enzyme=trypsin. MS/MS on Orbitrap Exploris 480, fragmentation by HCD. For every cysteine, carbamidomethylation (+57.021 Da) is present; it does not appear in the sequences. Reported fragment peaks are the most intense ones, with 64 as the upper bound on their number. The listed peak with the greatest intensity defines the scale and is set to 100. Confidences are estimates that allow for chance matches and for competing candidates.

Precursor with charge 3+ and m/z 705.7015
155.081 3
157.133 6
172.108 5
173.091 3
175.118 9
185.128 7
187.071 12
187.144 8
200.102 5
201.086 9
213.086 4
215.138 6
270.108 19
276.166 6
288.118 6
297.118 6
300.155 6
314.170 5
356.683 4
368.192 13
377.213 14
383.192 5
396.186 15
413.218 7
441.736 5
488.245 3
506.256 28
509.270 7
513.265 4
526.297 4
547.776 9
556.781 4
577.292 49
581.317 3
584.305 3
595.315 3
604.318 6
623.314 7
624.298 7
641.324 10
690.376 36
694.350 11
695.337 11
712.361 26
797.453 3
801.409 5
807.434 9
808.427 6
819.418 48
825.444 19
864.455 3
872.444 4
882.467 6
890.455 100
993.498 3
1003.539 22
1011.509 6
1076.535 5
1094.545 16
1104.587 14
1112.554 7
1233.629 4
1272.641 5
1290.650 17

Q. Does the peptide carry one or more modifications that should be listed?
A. No, there is none to report.

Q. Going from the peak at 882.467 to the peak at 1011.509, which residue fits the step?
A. The gap is 129.042, which matches glutamate (E), residue mass 129.043.

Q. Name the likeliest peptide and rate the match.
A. QAGGVLDAIGETIAEIAETTR (0.99)

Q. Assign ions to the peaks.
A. 157.133 AI-CO internal, 172.108 a2, 173.091 AE-CO internal, 175.118 y1, 185.128 AI internal, 187.071 DA internal, 187.144 TI-CO internal, 200.102 b2, 201.086 AE internal, 215.138 TI internal, 270.108 GET-H2O internal, 276.166 y2, 288.118 GET internal, 297.118 b4-NH3, 300.155 LDA internal, 314.170 IAE internal, 377.213 y3, 396.186 b5-NH3, 413.218 b5, 488.245 y4-H2O, 506.256 y4, 509.270 b6-NH3, 526.297 b6, 577.292 y5, 623.314 b7-H2O, 624.298 b7-NH3, 641.324 b7, 690.376 y6, 694.350 b8-H2O, 695.337 b8-NH3, 712.361 b8, 797.453 a9, 801.409 y7-H2O, 807.434 b9-H2O, 819.418 y7, 825.444 b9, 864.455 b10-H2O, 872.444 y8-H2O, 882.467 b10, 890.455 y8, 993.498 b11-H2O, 1003.539 y9, 1011.509 b11, 1094.545 b12-H2O, 1104.587 y10, 1112.554 b12, 1233.629 y11, 1272.641 y12-H2O, 1290.650 y12

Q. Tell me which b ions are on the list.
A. b2, b5, b6, b7, b8, b9, b10, b11 and b12.

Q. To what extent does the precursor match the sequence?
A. From the calculated m/z, 705.7025, an error of -1.3 ppm follows.

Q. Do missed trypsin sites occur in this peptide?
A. None present.

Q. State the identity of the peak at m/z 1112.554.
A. Identity of m/z 1112.554: b12 - the first 12 residues (QAGGVLDAIGET), charge 1+.